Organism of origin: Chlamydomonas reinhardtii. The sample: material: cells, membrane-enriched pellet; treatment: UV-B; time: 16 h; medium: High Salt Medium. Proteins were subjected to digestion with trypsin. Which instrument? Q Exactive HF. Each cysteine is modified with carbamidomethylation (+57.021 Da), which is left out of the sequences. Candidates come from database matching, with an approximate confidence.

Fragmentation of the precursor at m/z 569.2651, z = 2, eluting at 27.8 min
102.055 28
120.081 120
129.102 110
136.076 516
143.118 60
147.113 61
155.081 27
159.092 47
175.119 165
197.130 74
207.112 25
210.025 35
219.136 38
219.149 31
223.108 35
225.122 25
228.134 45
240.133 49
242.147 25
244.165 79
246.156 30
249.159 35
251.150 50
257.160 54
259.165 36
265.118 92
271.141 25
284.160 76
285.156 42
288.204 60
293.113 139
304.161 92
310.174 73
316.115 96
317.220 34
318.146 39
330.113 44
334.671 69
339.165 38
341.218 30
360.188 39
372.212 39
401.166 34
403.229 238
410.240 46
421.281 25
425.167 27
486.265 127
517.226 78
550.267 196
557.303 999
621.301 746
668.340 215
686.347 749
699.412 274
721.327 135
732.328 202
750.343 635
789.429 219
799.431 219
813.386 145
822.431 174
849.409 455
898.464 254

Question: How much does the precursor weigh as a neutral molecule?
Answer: 1136.516 Da, found by subtracting 1.00728 from the m/z and multiplying the difference by 2.

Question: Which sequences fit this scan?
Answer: (-17.03)-QLYEAM(+15.99)VER
P(correct): 0.99
Next best: none found

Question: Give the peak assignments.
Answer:
mz,ion
102.055,imm(E)
136.076,imm(Y)
175.119,y1
197.130,a2
207.112,b2-H2O
225.122,b2
304.161,y2
318.146,int AM(+15.99)V
360.188,a3
403.229,y3
486.265,y4-CH4SO
517.226,b4
550.267,y4
557.303,y5-CH4SO
621.301,y5
686.347,y6-CH4SO
732.328,y6-H2O
750.343,y6
849.409,y7-CH4SO